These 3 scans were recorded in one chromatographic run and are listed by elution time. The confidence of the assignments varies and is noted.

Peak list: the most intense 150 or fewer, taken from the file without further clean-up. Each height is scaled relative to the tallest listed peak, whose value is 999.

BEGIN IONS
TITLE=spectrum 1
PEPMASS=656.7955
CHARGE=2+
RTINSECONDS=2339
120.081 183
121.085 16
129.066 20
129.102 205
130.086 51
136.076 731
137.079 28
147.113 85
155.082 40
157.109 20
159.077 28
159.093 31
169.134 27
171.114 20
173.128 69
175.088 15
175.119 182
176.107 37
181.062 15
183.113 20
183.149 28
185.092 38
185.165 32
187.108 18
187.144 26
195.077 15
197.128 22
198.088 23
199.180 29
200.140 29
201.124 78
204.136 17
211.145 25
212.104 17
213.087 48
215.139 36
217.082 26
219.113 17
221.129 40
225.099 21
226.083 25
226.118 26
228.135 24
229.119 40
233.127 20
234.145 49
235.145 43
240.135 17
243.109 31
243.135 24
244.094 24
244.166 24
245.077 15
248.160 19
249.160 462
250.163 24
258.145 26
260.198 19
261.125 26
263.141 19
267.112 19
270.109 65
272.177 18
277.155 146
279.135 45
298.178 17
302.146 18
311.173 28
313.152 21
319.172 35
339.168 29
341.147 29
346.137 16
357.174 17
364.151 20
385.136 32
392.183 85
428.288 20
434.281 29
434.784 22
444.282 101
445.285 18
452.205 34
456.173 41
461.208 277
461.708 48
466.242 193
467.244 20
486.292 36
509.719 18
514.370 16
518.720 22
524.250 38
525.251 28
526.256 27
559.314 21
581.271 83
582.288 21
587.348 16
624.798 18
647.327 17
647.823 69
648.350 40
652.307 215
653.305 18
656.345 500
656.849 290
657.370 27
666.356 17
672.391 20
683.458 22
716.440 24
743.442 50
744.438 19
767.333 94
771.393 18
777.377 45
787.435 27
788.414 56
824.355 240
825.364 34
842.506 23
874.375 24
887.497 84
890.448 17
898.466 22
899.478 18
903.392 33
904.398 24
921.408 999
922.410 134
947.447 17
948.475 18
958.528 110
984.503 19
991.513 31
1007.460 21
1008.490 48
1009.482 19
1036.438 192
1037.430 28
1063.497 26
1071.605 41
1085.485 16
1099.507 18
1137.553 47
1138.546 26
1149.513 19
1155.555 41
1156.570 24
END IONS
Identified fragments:
  921.408 y9
  136.076 immonium Y
  249.160 a2
  461.208 y9^2+
  824.355 y8
  652.307 y6
  466.242 y4
  1036.438 y10
  120.081 immonium F
  175.119 y1
  277.155 b2
  922.410 y9 M+1
  767.333 y7
  392.183 b3
  581.271 y5
  201.124 internal LD-CO
  270.109 internal DPG
  213.087 internal DP
  461.708 y9^2+ M+1
  456.173 internal PGN(deam)AD
  229.119 internal LD
  155.082 internal PG
  185.092 internal DP-CO
  319.172 y3
  825.364 y8 M+1
  452.205 y9-H2O^2+
  903.392 y9-H2O
  385.136 internal DPGN(deam)
  341.147 internal PGN(deam)A
  137.079 immonium Y M+1
  904.398 y9-H2O M+1
  250.163 a2 M+1
  244.094 internal GN(deam)A
  518.720 y10^2+
  467.244 y4 M+1
  157.109 y1-H2O
  1149.513 y11
  653.305 y6 M+1
  509.719 y10-H2O^2+
  302.146 y3-NH3
  121.085 immonium F M+1
Candidates:
#1 YLDPGN(deam)ADFSGR (0.99)
Bond coverage: 10 of 11

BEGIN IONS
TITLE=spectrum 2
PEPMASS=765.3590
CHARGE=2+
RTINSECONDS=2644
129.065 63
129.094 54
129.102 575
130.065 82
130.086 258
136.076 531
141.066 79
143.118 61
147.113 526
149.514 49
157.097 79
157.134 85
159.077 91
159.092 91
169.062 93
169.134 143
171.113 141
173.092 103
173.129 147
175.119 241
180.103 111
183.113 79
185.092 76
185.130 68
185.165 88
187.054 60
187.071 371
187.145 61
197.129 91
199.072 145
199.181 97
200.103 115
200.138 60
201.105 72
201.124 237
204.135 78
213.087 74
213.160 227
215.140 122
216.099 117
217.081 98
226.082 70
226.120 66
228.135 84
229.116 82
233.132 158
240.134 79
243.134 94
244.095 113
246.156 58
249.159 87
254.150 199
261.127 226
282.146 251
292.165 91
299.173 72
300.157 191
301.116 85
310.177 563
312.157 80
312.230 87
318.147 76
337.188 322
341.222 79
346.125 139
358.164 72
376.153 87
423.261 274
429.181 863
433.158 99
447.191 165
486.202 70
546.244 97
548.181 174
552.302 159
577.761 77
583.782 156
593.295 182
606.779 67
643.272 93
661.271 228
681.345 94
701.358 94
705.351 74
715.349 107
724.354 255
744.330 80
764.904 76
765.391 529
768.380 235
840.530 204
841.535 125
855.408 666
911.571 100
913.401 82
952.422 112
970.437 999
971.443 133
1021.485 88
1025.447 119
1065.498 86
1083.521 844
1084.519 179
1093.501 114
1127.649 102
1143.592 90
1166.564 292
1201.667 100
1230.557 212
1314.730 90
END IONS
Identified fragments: none made
Candidates: none found

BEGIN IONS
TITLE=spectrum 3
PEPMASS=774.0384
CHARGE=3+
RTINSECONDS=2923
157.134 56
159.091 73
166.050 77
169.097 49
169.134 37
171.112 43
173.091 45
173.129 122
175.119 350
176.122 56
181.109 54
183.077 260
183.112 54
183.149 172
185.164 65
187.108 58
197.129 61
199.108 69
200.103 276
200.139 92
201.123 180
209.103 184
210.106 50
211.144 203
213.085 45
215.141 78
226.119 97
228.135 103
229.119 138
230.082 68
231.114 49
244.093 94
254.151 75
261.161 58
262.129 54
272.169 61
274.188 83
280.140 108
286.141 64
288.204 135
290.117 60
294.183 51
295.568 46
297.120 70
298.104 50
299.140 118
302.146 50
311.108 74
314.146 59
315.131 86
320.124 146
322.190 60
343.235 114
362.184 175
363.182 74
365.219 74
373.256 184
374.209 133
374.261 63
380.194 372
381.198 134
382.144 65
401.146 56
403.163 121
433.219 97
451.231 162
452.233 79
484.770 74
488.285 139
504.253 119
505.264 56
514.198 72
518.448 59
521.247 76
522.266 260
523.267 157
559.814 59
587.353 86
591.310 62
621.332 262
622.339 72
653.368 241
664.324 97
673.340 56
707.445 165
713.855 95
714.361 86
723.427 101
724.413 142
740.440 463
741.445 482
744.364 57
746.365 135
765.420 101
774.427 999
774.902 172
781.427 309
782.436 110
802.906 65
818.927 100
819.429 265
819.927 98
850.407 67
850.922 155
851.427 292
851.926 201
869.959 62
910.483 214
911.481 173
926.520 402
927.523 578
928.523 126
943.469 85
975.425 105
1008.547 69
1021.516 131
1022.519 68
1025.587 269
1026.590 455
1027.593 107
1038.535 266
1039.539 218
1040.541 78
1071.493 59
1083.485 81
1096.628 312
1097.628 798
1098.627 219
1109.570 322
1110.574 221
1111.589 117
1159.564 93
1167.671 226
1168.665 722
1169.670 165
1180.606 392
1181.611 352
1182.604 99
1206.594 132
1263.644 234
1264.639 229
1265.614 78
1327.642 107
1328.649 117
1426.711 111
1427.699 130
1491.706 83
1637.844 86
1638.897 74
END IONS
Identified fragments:
  1180.606 y11
  1181.611 y11 M+1
  175.119 y1
  1109.570 y10
  781.427 y7
  851.427 y15^2+ M+1
  200.103 b2
  1038.535 y9
  183.077 b2-NH3
  1263.644 y12-CH4SO
  1264.639 y12-CH4SO M+1
  1110.574 y10 M+1
  1039.539 y9 M+1
  910.483 y8
  851.926 y15^2+ M+2
  373.256 y3
  911.481 y8 M+1
  451.231 internal HVDV
  850.922 y15^2+
  320.124 internal N(deam)GF
  724.413 y6
  488.285 y4
  374.209 internal PLY
  1021.516 y9-NH3
  1328.649 y12 M+1
  1426.711 y13-CH4SO
  782.436 y7 M+1
  1327.642 y12
  818.927 y15-CH4SO^2+
  1182.604 y11 M+2
  664.324 y12^2+
  587.353 y5
  315.131 b3
  274.188 y2
  452.233 internal HVDV M+1
  1040.541 y9 M+2
  297.120 b3-H2O
  1022.519 y9-NH3 M+1
  382.144 internal YM(ox)A
  374.261 y3 M+1
  290.117 internal M(ox)AA
  176.122 y1 M+1
  294.183 y5^2+
  298.104 b3-NH3
Candidates:
#1 AQN(deam)GFTPLYM(ox)AAQEGHVDVVR (0.90)
Bond coverage: 15 of 20

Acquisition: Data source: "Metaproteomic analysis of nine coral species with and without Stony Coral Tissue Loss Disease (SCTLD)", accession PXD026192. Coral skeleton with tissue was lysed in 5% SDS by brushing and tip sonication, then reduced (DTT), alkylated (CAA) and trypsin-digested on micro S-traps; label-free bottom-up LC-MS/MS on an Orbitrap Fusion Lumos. Conditions of this sample: organism: Pseudodiploria clivosa; material: coral nubbin (tissue with skeleton). Digest: trypsin. Source instrument: Orbitrap Fusion Lumos.